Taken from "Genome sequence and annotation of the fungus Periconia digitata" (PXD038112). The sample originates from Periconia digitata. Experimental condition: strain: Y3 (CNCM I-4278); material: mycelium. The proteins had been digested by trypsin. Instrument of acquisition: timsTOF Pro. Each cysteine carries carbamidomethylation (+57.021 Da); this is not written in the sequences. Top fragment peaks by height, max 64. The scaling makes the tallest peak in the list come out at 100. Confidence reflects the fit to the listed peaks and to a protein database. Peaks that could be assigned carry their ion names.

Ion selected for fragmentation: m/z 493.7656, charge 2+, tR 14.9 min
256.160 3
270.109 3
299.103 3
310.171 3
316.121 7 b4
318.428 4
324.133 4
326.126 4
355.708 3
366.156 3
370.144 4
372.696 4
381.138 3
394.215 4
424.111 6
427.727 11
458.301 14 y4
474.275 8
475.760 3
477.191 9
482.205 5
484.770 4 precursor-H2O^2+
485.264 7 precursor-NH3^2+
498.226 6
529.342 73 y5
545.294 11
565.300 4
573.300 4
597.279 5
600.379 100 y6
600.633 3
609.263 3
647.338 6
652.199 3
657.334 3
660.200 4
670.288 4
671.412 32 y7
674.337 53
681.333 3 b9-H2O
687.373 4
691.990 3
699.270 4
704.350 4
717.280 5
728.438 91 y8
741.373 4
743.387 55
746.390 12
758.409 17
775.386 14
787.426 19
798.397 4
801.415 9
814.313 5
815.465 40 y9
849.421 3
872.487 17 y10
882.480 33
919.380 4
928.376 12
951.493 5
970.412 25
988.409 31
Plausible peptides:
- NGSGAAAGLLR [very strong]
Mods: none
Formula: C40H71N15O14
Calculated mass: 985.5305 Da
Precursor error: -14.0 ppm
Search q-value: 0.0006
Organism: Periconia digitata
Order not shown by the fragments: G8-R11